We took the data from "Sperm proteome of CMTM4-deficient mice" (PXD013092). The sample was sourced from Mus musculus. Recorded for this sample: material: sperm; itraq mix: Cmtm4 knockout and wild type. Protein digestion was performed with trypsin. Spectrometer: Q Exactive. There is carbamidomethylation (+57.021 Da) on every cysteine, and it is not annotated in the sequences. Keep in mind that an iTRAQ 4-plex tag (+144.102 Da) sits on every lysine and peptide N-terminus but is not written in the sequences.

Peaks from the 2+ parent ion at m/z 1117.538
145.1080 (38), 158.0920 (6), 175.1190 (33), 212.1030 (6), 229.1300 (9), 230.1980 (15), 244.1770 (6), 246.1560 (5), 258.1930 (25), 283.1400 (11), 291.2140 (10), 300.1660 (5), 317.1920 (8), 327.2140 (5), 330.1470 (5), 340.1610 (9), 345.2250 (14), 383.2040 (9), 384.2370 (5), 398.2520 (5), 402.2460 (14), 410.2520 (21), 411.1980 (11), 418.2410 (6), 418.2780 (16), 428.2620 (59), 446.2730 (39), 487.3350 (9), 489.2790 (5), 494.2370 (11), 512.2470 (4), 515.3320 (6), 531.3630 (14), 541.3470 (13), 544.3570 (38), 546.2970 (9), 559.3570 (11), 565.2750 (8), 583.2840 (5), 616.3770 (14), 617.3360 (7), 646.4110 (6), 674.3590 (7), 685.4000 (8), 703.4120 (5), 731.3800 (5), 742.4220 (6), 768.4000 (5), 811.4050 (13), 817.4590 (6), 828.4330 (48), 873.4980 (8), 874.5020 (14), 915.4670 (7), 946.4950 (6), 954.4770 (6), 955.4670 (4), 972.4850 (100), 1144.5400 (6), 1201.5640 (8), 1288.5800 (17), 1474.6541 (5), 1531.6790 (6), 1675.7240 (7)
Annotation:
y1 +R 175.1190
y2 +A 246.1560
y3 +A 317.1920
y4 +T 418.2410
y5 +A 489.2790
y6 +G 546.2970
y7 +A 617.3360
y8 +G 674.3590
y9 +G 731.3800
y10 +P 828.4330
y11 +S 915.4670
y12 +G 972.4850
y14 +GD 1144.5400
y15 +G 1201.5640
y16 +S 1288.5800
y18 +GE 1474.6541
y19 +G 1531.6790
y21 +GS 1675.7240
b1 +L 258.1930
b2 +S 345.2250
b3 +T 446.2730
b4 +L 559.3570
b5 +G 616.3770
b6 +S 703.4120
b8 +GG 817.4590
b9 +E 946.4950
y1-NH3 158.0920
y2-NH3 229.1300
y3-NH3 300.1660
y10-NH3 811.4050
y12-H2O 954.4770
y12-NH3 955.4670
b2-H2O 327.2140
b3-H2O 428.2620
b4-H2O 541.3470
b6-H2O 685.4000
b7-H2O 742.4220
a1 230.1980
a3 418.2780
a4 531.3630
int. PGG 212.1030
int. PGGA 283.1400
int. PGGAG 340.1610
int. PGGAGA 411.1980
whole tag 145.1080
Sequence: LSTLGSGGESGGDGSPGGAGATAAR
How sure: 99%
Modifications: only the fixed ones
Chemical formula: C86[13C]3H148N29[15N]O37
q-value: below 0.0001
Protein's organism: Mus musculus
Measured neutral mass: 2233.061 Da
Order not fixed by the main ion series: G12-D13